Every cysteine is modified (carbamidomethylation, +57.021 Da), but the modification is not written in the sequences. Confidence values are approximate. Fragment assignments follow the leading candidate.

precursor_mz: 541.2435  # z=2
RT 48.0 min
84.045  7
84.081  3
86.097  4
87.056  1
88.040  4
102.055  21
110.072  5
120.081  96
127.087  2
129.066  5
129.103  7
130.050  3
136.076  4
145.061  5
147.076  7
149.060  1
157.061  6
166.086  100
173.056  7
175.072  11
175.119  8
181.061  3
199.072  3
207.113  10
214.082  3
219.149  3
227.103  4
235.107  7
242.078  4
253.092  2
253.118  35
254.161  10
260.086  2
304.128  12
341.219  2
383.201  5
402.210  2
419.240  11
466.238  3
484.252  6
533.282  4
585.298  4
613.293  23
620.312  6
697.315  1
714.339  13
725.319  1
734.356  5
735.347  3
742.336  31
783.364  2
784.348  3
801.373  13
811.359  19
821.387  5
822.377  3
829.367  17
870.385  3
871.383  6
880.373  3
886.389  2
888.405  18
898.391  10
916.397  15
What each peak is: y1 +F (166.09) | y2 +S (253.12) | b2 +RP (254.16) | b3 +E (383.20) | b4 +T (484.25) | b5 +E (613.29) | b6 +E (742.34) | b7 +S (829.37) | b8 +S (916.40) | y2-H2O (235.11) | b4-H2O (466.24) | b7-H2O (811.36) | b8-H2O (898.39) | a5 (585.30) | a6 (714.34) | a7 (801.37) | a8 (888.41) | int. SS-CO (147.08) | int. SS-H2O (157.06) | int. SS (175.07) | int. PE (227.10) | Imm-E-H2O (84.05) | Imm-E (102.06) | Imm-F (120.08)
Peptide: RPETEESSF 0.99
Modified residues: none; Chemical formula: C45H68N12O19; Explained intensity: 75%; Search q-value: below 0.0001; Residues the ladder does not order: R1-P2
Likely also present: DGSSNSNPFR/2 at m/z 540.74, with b2 (173.06) | y1 (175.12) | b3 (260.09) | y3 (419.24) | y4 (533.28) | y5 (620.31) | y6 (734.36) | y7 (821.39)

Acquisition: organism=Glycine max. Sample details: material: leaf; setting: growth chamber, vermiculite; time: 28 days after planting. Cleavage enzyme: trypsin. Spectra were acquired on Q Exactive HF.